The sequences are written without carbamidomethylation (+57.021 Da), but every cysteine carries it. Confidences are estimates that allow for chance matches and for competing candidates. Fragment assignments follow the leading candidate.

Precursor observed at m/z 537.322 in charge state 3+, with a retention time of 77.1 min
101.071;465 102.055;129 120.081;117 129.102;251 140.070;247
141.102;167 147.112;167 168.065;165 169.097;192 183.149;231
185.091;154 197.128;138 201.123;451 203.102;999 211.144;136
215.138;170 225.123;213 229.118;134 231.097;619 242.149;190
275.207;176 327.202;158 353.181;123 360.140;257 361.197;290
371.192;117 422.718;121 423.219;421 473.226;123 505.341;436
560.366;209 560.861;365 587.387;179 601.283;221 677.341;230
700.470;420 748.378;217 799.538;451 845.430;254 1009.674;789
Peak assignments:
147.112: y1
275.207: y2
587.387: y5
700.470: y6
799.538: y7
1009.674: y9
505.341: y9^2
231.097: b2
360.140: b3
473.226: b4
601.283: b5
129.102: y1-18
560.861: y10-17^2
203.102: a2
183.149: int(PL-28)
211.144: int(PL)
242.149: int(LQ)
327.202: int(VLN)
353.181: int(ELQ-18)
371.192: int(ELQ)
101.071: imm(Q)
102.055: imm(E)
Putative IDs:
1. TEELQPLVLNVVKK: 99%
Modified residues: none
Elemental formula: C73H128N18O22
Theoretical neutral mass: 1608.9451 Da
Matched intensity: 64%
Backbone bonds with an ion: 9 of 13
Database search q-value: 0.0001
Order not shown by the fragments: T1-E2, P6-L7, N10-V12

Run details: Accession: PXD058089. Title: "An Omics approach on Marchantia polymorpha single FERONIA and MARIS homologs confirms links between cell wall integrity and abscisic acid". The origin of the sample is Marchantia polymorpha. Proteolytic enzyme: trypsin. Instrument: Q Exactive Plus (fragmentation by HCD).